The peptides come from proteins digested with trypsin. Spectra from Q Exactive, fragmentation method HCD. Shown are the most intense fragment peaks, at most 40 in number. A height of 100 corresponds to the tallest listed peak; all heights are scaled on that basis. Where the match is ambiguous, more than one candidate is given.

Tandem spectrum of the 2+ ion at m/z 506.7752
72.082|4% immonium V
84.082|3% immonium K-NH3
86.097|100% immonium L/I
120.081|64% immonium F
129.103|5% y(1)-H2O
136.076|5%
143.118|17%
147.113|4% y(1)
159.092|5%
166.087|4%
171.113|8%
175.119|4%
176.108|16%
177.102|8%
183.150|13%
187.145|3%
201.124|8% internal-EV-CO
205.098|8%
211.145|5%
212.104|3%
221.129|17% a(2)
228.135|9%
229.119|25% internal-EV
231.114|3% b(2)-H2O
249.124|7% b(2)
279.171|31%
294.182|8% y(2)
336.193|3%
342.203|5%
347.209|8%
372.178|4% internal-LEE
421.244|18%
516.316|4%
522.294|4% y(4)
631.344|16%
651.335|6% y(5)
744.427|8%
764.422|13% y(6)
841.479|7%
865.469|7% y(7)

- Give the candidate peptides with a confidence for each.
  FTLEEVFK
Probability: 0.99

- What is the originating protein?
  VWFA domain-containing protein (NEMVEDRAFT_v1g105672, A7S5V0), residues 92 to 99 (shared; other genes: 1).